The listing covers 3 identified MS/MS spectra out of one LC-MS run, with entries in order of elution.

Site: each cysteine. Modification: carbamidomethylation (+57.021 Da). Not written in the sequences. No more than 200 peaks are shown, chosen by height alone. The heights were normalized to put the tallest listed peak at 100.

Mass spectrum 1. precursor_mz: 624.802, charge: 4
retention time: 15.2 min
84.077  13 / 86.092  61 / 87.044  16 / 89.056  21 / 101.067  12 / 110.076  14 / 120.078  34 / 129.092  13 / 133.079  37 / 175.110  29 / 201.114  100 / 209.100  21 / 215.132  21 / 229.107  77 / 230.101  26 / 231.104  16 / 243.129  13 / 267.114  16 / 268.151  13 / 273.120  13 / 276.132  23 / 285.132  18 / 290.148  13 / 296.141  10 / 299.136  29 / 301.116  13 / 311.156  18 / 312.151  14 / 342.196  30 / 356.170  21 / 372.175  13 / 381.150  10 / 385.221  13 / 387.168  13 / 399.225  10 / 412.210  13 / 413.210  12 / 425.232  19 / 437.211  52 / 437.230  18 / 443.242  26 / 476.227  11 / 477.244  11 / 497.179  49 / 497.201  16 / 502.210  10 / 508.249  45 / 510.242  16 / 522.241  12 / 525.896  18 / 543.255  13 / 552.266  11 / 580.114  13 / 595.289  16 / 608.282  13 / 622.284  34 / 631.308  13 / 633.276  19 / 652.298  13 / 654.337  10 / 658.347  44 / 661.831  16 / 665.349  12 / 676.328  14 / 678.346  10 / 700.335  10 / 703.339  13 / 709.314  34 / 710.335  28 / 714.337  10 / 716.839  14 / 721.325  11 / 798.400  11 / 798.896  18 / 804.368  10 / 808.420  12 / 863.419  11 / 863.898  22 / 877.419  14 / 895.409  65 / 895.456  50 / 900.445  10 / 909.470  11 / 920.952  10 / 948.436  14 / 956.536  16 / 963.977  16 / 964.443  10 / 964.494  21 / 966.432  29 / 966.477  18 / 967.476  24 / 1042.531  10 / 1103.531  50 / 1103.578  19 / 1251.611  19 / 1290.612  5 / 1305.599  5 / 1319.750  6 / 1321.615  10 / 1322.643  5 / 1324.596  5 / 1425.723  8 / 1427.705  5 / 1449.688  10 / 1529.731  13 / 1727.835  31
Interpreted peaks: y2 +DR at 290.148, y3 +F at 437.211, y4 +A at 508.249, y5 +N at 622.284, b3 +DLI at 342.196, b4 +T at 443.242, b6 +QS at 658.347, y2-NH3 at 273.120, y12-H2O 2+ at 665.349, b4-H2O at 425.232, Imm-F at 120.078
Proposed peptides:
- DLITQSSEFQAFHASVLNAFDR | 90%
Elemental formula: C111H166N30O36
Monoisotopic mass: 2495.2081 Da
Observed mass: 2495.179 Da

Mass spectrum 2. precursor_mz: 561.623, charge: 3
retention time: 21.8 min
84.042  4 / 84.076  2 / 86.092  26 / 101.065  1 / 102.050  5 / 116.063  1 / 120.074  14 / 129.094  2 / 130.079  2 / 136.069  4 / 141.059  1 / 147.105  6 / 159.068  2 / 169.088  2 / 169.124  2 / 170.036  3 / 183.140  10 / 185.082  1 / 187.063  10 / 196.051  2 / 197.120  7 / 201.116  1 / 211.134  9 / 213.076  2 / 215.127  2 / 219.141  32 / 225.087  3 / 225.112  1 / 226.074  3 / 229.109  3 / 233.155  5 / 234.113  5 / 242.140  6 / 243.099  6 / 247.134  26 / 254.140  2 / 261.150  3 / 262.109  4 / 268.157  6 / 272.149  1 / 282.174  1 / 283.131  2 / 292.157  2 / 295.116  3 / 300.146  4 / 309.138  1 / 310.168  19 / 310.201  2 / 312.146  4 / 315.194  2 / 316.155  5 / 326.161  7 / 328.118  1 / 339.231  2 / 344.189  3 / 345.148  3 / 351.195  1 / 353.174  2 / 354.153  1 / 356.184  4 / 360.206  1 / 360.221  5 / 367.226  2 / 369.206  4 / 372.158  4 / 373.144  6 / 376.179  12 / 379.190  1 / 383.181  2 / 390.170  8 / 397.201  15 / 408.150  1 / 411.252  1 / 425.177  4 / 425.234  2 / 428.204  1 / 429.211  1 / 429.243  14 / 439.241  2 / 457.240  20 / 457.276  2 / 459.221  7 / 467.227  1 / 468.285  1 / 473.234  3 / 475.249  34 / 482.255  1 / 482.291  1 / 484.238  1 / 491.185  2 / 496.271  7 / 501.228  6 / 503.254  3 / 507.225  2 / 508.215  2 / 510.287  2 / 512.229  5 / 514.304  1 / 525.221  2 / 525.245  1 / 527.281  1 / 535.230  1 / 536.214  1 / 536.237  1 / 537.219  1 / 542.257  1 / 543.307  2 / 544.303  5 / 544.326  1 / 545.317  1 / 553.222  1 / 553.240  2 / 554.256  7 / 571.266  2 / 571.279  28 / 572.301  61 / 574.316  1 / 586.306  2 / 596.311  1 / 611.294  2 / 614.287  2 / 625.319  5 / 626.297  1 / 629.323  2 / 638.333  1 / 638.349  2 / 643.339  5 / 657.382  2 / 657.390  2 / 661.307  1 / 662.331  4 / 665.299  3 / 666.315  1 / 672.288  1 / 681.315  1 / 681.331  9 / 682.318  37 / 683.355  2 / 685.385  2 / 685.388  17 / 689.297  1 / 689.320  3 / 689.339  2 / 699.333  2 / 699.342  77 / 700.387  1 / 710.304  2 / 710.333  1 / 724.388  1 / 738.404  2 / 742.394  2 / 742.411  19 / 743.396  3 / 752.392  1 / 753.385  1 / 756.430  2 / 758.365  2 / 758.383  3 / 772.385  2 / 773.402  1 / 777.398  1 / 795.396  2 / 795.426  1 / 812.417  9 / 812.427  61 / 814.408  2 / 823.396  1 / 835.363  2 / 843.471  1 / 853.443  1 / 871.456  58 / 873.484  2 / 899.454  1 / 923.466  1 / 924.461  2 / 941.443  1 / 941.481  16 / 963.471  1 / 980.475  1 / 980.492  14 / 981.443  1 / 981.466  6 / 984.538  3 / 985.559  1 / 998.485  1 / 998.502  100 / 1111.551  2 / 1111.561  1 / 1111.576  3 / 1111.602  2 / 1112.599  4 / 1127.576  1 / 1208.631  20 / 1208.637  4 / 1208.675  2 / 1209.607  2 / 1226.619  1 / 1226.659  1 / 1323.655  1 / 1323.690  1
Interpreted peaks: y3 +FYK at 457.240, y4 +N at 571.279, y5 +Q at 699.342, y6 +I at 812.427, y7 +E at 941.481, y8 +G at 998.502, y9 +L at 1111.576, y10 +P at 1208.631, y11 +D at 1323.655, y11 2+ at 662.331, b3 +VFL at 360.221, b4 +D at 475.249, b5 +P at 572.301, b6 +L at 685.388, b7 +G at 742.411, b8 +E at 871.456, b9 +I at 984.538, b10 +Q at 1112.599, b11 +N at 1226.619, y4-NH3 at 554.256, y5-NH3 at 682.318, y6-NH3 at 795.396, y7-H2O at 923.466, y7-NH3 at 924.461, y8-H2O at 980.492, y8-NH3 at 981.466, y10-NH3 2+ at 596.311, b7-H2O at 724.388, b8-H2O at 853.443, b11-NH3 at 1209.607, internal NFY at 425.177, internal FLDP at 473.234, internal PLGEI at 510.287, internal QNFY at 553.240, internal PLGEIQ at 638.349
Proposed peptides:
- VFLDPLGEIQNFYK | 99%
Elemental formula: C81H119N17O22
Monoisotopic mass: 1681.8716 Da
Organism: Helicobacter pylori
Observed mass: 1681.847 Da

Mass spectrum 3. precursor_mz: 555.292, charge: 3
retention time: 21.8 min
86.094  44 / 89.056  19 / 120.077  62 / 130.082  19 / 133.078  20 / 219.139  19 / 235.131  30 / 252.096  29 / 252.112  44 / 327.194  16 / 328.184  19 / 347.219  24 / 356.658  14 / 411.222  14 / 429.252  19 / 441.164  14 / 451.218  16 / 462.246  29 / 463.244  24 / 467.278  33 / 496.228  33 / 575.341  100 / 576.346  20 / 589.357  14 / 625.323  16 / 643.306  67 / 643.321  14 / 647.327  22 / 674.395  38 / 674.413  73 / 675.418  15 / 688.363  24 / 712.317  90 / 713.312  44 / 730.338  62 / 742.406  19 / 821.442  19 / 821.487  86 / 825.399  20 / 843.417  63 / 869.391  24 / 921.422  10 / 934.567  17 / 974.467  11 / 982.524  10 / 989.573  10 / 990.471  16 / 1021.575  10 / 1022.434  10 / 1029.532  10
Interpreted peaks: y5 at 575.341, y6 +V at 674.413, y7 +F at 821.487, y8 +L at 934.567, y9 +S at 1021.575, b2 +HN at 252.112, b4 +PF at 496.228, b5 +F at 643.306, b6 +S at 730.338, b7 +L at 843.417, b8 +F at 990.471, b6-H2O at 712.317, b6-H2O 2+ at 356.658, b7-H2O at 825.399, Imm-L/I at 86.094, y5 isotope at 576.346, y6 isotope at 675.418
Proposed peptides:
- HNPFFSLFVLDLSK | 99%
Elemental formula: C81H118N18O20
Monoisotopic mass: 1662.8770 Da
Organism: Helicobacter pylori
Observed mass: 1662.854 Da

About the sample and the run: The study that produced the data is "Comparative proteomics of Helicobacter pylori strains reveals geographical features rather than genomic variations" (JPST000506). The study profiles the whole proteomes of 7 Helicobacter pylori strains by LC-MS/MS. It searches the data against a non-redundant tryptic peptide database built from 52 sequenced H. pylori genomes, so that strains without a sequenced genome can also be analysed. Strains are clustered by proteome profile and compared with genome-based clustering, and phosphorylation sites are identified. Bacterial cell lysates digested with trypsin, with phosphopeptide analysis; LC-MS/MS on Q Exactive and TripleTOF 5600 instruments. Sample conditions: organism: Helicobacter pylori. Protease used: trypsin.